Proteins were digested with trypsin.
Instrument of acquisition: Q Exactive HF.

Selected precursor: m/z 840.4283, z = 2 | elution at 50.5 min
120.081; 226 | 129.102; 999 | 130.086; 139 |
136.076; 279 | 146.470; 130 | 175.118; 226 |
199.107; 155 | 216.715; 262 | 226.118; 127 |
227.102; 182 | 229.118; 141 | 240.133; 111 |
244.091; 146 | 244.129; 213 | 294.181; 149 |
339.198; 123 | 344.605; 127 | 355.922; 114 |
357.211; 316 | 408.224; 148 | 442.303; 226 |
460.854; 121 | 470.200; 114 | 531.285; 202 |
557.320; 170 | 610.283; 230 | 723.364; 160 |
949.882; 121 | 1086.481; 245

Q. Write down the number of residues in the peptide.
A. Residue count: 15.

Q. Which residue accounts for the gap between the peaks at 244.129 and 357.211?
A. A difference of 113.082 is observed; it matches leucine or isoleucine (L/I), residue mass 113.084.

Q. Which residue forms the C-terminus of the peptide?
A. Lysine, symbol K.

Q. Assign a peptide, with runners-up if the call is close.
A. KDIISGDEVLSDNFK [99%]

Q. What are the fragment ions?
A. 120.081 immonium F, 129.102 y1-H2O, 130.086 y1-NH3, 226.118 b2-H2O, 227.102 b2-NH3, 244.129 b2, 294.181 y2, 357.211 b3, 408.224 y3, 610.283 y5, 723.364 y6

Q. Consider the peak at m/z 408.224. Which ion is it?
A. m/z 408.224: y3, the last 3 residues (NFK), charge 1+.